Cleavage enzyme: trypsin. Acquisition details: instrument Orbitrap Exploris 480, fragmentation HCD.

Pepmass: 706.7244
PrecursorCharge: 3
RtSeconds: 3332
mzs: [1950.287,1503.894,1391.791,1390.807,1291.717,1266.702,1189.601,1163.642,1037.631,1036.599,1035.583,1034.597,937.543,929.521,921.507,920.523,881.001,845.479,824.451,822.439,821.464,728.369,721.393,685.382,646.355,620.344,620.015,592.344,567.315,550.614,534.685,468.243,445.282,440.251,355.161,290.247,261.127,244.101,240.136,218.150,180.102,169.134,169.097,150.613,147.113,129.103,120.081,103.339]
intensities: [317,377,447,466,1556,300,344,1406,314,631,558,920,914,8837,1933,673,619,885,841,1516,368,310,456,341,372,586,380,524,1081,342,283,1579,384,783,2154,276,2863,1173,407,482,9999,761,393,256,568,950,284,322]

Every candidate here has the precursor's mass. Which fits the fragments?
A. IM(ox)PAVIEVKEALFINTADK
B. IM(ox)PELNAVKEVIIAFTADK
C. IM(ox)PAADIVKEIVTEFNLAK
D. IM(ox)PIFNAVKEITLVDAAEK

C, IM(ox)PAADIVKEIVTEFNLAK. b and y ions matched to peaks: 6 for A, 4 for B, 18 for C and 5 for D.

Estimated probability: 99%
Identified fragments: 120.08 = imm F | 129.10 = y1-H2O+ | 147.11 = y1+ | 169.10 = int PA | 218.15 = y2+ | 240.14 = int PAA | 261.13 = b2+ | 355.16 = int PAAD | 445.28 = y4+ | 567.32 = int PAADIV | 592.34 = y5+ | 620.02 = y17+++ | 646.36 = y11++ | 721.39 = y6+ | 728.37 = b7+ | 822.44 = y7+ | 845.48 = y15++ | 881.00 = y16++ | 920.52 = y17-H2O++ | 921.51 = y8+ | 929.52 = y17++ | 1034.60 = y9+ | 1163.64 = y10+ | 1291.72 = y11+ | 1390.81 = y12+ | 1503.89 = y13+